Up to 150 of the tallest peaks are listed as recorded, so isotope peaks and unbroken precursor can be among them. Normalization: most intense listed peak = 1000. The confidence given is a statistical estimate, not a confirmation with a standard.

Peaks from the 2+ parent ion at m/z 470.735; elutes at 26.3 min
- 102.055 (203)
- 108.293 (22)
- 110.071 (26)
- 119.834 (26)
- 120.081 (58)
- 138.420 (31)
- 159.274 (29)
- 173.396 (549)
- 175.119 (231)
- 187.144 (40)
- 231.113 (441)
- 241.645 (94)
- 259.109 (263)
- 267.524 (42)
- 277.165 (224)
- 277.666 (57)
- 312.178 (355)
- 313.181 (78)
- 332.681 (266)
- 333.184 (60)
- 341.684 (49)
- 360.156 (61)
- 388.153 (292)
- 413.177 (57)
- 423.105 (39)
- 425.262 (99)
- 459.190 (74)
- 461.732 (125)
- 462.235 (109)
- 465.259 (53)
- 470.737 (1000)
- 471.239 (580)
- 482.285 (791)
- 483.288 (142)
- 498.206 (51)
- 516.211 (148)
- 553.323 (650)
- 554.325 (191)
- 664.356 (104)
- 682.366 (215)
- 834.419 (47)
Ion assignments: 102.055: E immonium | 110.071: H immonium | 120.081: F immonium | 175.119: y1 | 231.113: a2 | 241.645: y4++ | 259.109: b2 | 277.165: y5++ | 277.666: y5++ isotope | 312.178: y2 | 313.181: y2 isotope | 332.681: y6-H2O++ | 333.184: y6-H2O++ isotope | 341.684: y6++ | 360.156: a3 | 388.153: b3 | 425.262: y3 | 459.190: b4 | 461.732: precursor-H2O++ | 462.235: precursor-H2O++ isotope | 465.259: y4-NH3 | 470.737: precursor++ | 471.239: precursor++ isotope | 482.285: y4 | 483.288: y4 isotope | 498.206: b5-H2O | 516.211: b5 | 553.323: y5 | 554.325: y5 isotope | 664.356: y6-H2O | 682.366: y6
Candidate peptides:
  [Gln->pyro-Glu]-QFEAGLHR [high, 99%]
Monoisotopic mass: 939.4563 Da
Share of listed intensity explained: 89%
Bonds covered: 6 of 7
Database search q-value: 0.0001
Precursor neutral mass: 939.455 Da
Residues whose order the peaks leave open: Q1-F2

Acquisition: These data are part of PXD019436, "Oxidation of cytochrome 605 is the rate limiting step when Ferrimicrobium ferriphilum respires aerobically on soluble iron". The biological source of the sample is Ferrimicrobium acidiphilum DSM 19497. Protease: trypsin. Acquisition: HCD on Orbitrap Fusion.